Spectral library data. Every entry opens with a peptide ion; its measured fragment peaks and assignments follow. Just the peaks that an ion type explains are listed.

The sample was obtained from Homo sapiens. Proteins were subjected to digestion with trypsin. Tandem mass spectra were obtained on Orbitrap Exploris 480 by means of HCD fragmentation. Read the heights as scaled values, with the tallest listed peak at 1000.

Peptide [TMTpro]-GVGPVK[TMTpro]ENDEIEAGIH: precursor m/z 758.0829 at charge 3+
110.071 : 484 <imm H>; 156.077 : 1000 <y1>;
269.161 : 59 <y2>; 305.215 : 64 <whole tag>;
326.183 : 56 <y3>; 362.236 : 76 <b1>;
397.220 : 69 <y4>; 433.309 : 33 <a2>;
461.304 : 101 <b2>; 518.326 : 126 <b3>;
573.878 : 72 <b6++>; 638.401 : 35 <b7++>;
686.452 : 36 <a5>; 714.447 : 61 <b5>;
752.935 : 73 <b9++>; 791.420 : 17 <internal K[TMTpro]END>;
817.456 : 119 <b10++>; 873.998 : 27 <b11++>;
938.516 : 53 <b12++>; 1002.548 : 32 <b14++>
Probability: 99%

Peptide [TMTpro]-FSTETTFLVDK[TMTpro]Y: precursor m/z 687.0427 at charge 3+
120.081 : 1000 <imm F>; 136.076 : 195 <imm Y>;
305.215 : 234 <whole tag>; 452.284 : 91 <b1>;
539.316 : 84 <b2>; 614.383 : 87 <y2>;
622.352 : 118 <b3-H2O>; 640.363 : 154 <b3>;
729.411 : 156 <y3>; 769.406 : 153 <b4>;
828.480 : 82 <y4>; 852.444 : 88 <b5-H2O>;
870.450 : 68 <b5>; 953.491 : 158 <b6-H2O>;
971.497 : 62 <b6>; 1118.574 : 60 <b7>
Probability: 99%

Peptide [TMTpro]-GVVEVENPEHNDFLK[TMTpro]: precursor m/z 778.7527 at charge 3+
110.071 : 1000 <imm H>; 120.081 : 89 <imm F>;
227.103 : 79 <internal PE>; 229.119 : 61 <internal VE>;
252.109 : 116 <internal HN>; 267.109 : 57 <internal EH>;
305.215 : 200 <whole tag>; 362.236 : 141 <b1>;
364.162 : 57 <internal PEH>; 367.136 : 94 <internal HND>;
433.309 : 130 <a2>; 451.320 : 530 <y1>;
461.304 : 397 <b2>; 478.205 : 47 <internal NPEH>;
514.205 : 57 <internal HNDF>; 539.305 : 121 <y6++>;
560.373 : 316 <b3>; 564.404 : 284 <y2>;
593.232 : 64 <internal PEHND>; 661.422 : 56 <a4>;
689.415 : 776 <b4>; 711.473 : 191 <y3>;
788.485 : 301 <b5>; 826.501 : 182 <y4>;
917.527 : 326 <b6>; 940.545 : 174 <y5>;
1003.575 : 59 <a7>; 1031.569 : 337 <b7>;
1077.603 : 84 <y6>; 1257.668 : 69 <b9>;
1258.665 : 69 <b9 iso1>; 1303.700 : 57 <y8>
Probability: 99%